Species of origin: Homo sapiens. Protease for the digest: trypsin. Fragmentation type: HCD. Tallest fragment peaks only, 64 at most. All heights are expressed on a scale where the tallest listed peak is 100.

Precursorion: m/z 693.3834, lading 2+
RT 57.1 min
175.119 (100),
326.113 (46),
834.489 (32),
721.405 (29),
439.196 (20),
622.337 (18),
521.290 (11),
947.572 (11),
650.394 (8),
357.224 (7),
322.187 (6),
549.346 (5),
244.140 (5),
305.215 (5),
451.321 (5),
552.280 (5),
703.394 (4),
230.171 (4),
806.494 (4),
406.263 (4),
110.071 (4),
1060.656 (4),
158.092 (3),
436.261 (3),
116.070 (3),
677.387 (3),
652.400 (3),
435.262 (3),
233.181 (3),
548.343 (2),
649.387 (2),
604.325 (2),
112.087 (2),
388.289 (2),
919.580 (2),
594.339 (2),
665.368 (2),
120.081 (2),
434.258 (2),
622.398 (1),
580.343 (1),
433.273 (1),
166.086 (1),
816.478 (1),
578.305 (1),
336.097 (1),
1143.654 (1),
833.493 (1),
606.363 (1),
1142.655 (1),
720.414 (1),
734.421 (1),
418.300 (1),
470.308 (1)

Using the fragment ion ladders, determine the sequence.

Precursor m/z 693.3834, charge 2+, neutral mass 1384.752 Da.

y ions read from the C-terminal end; the starting point is water plus a proton (19.018):
y1 175.119: +156.101 = R
y2 326.113: +150.994 = C(+47.98)
y3 439.196: +113.083 = L/I
y4 552.280: +113.084 = L/I
y5 665.368: +113.088 = L/I
Final y -> MH+: 720.39 = residues not identified by this step

b-ion series, N-terminus onward, starting at 1.007 (a proton):
b1 406.263: +405.256 = T with the terminal +304.21
b2 521.290: +115.027 = D
b3 622.337: +101.047 = T
b4 721.405: +99.068 = V
b5 834.489: +113.084 = L/I
b6 947.572: +113.083 = L/I
b7 1060.656: +113.084 = L/I
Gap between the last b ion and the whole peptide (MH+, less water): 307.09 = a gap, perhaps C(+57.02) + F

[+304.2071]-TDTVLILC[+47.9847]R is the matched peptide, and its calculated mass is 1384.756 Da. The steps do not tell L from I, so the letters chosen there are not shown by the ladders.

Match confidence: 90%
Marked peaks: 112.087 immonium R-NH3; 158.092 y1-NH3+; 175.119 y1+; 305.215 cleaved tag; 326.113 y2+; 406.263 b1+; 439.196 y3+; 521.290 b2+; 552.280 y4+; 594.339 a3+; 604.325 b3-H2O+; 622.337 b3+; 665.368 y5+; 703.394 b4-H2O+; 721.405 b4+; 806.494 a5+; 816.478 b5-H2O+; 834.489 b5+; 919.580 a6+; 947.572 b6+; 1060.656 b7+